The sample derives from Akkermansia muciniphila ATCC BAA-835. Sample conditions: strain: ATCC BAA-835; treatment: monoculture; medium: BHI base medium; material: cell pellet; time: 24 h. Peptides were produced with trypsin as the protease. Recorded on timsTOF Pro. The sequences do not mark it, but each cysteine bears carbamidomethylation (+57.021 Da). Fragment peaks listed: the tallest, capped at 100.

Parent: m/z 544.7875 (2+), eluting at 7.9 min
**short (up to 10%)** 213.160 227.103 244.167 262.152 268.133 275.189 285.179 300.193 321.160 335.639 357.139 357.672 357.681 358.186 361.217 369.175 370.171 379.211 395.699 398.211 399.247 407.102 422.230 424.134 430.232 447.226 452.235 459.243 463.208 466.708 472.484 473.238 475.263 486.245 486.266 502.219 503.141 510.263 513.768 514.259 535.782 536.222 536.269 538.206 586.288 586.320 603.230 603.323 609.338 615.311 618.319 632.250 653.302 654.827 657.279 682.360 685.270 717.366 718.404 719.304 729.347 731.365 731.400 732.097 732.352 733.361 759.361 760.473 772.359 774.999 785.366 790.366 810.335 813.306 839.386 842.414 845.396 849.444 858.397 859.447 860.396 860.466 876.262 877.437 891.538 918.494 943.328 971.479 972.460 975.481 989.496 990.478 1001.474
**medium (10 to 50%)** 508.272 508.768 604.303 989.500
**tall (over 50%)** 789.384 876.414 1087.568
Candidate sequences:
* VLSGQENSVR | almost certain, 99%
Mods: none
Chemical formula: C44H77N15O17
Intensity explained: 43%
Bonds covered: 7 of 9
Protein: Transcription termination/antitermination protein NusG (nusG, B2UQY7)
Position in protein: 16-25
Precursor neutral mass: 1087.560 Da
Stretches of unproven order: S8-R10
Assigned peaks:
213.160,b2
300.193,b3
357.681,y6-H2O^2+
361.217,y3
475.263,y4
486.245,y9-H2O^2+
535.782,precursor-H2O^2+
536.269,precursor-NH3^2+
586.288,y5-H2O
604.303,y5
732.352,y6
772.359,y7-NH3
789.384,y7
858.397,y8-H2O
876.414,y8
971.479,y9-H2O
972.460,y9-NH3
989.500,y9